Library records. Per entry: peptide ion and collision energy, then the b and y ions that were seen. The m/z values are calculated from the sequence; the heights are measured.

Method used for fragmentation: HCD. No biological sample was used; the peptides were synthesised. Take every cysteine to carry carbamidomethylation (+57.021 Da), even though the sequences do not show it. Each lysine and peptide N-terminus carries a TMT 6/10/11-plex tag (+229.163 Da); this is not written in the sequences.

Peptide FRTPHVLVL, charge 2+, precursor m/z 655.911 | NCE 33
967.568 : 3 <b6>
868.499 : 4 <b5>
677.434 : 1 <y6>
634.387 : 5 <b3>
590.364 : 63 <b8^2>
540.829 : 100 <b7^2>
533.340 : 1 <b2>
484.287 : 57 <b6^2>
434.753 : 27 <b5^2>
231.170 : 3 <y2>

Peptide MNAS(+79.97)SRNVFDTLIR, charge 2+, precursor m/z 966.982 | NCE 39
977.541 : 5 <y8>
863.499 : 4 <y7>
764.430 : 4 <y6>
617.362 : 4 <y5>
610.841 : 4 <y10^2>
546.291 : 10 <b3>
502.335 : 100 <y4>
475.254 : 13 <b2>
401.287 : 5 <y3>
361.211 : 11 <b1>
288.203 : 5 <y2>
175.119 : 53 <y1>

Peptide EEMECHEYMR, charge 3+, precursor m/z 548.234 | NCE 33
908.369 : 52 <b5>
895.355 : 19 <y6>
748.339 : 76 <b4>
735.324 : 67 <y5>
734.791 : 5 <b9^2>
669.271 : 19 <b8^2>
619.296 : 43 <b3>
598.265 : 100 <y4>
587.739 : 48 <b7^2>
578.223 : 14 <y8^2>
523.218 : 24 <b6^2>
488.255 : 52 <b2>
469.223 : 67 <y3>
448.181 : 48 <y6^2>
368.166 : 67 <y5^2>
359.213 : 14 <b1>
306.159 : 10 <y2>
175.119 : 57 <y1>

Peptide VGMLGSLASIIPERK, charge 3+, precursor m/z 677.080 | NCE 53
1399.847 : 3 <y11>
1142.709 : 5 <y8>
1071.672 : 4 <y7>
1045.591 : 4 <b9>
984.640 : 2 <y6>
958.559 : 11 <b8>
887.522 : 16 <b7>
871.556 : 4 <y5>
774.438 : 62 <b6>
758.472 : 16 <y4>
687.406 : 50 <b5>
661.419 : 2 <y3>
630.385 : 31 <b4>
532.377 : 14 <y2>
517.301 : 100 <b3>
386.260 : 90 <b2>
379.740 : 5 <y4^2>
376.276 : 63 <y1>
329.239 : 50 <b1>
266.692 : 6 <y2^2>

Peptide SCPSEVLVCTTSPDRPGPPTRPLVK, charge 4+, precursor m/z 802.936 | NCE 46
1290.810 : 12 <y10>
1101.581 : 5 <b8>
1054.578 : 4 <y17^2>
1002.513 : 19 <b7>
889.429 : 47 <b6>
790.360 : 100 <b5>
723.959 : 11 <y11^2>
703.388 : 2 <y17^3>
685.481 : 34 <y4>
661.318 : 18 <b4>
645.908 : 14 <y10^2>
597.382 : 3 <y9^2>
588.428 : 7 <y3>
568.871 : 6 <y8^2>
482.975 : 3 <y11^3>
477.233 : 56 <b2>
475.344 : 17 <y2>
376.276 : 51 <y1>
317.202 : 25 <b1>

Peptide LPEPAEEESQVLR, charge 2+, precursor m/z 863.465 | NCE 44
1383.675 : 22 <y12>
1211.599 : 3 <b9>
1157.580 : 36 <y10>
1124.567 : 3 <b8>
1060.527 : 13 <y9>
995.525 : 7 <b7>
989.490 : 9 <y8>
866.482 : 12 <b6>
860.447 : 20 <y7>
737.440 : 11 <b5>
731.405 : 21 <y6>
602.362 : 41 <y5>
579.293 : 2 <y10^2>
569.350 : 39 <b3>
515.330 : 9 <y4>
440.307 : 10 <b2>
387.271 : 7 <y3>
343.254 : 100 <b1>
288.203 : 16 <y2>
175.119 : 76 <y1>

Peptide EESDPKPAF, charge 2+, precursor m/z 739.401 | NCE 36
1144.625 : 3 <b6>
1119.588 : 3 <y8>
788.487 : 71 <y5>
691.434 : 3 <y4>
690.314 : 100 <b4>
656.861 : 8 <b8^2>
575.287 : 5 <b3>
572.816 : 34 <b6^2>
488.255 : 9 <b2>
359.213 : 11 <b1>
334.176 : 5 <y3>

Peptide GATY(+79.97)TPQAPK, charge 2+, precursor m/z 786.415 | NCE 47
1099.502 : 1 <b8>
1028.465 : 5 <b7>
900.407 : 1 <b6>
803.354 : 14 <b5>
769.477 : 14 <y5>
702.306 : 19 <b4>
672.424 : 3 <y4>
544.366 : 21 <y3>
473.328 : 100 <y2>
459.276 : 45 <b3>
376.276 : 36 <y1>
358.229 : 41 <b2>
287.192 : 41 <b1>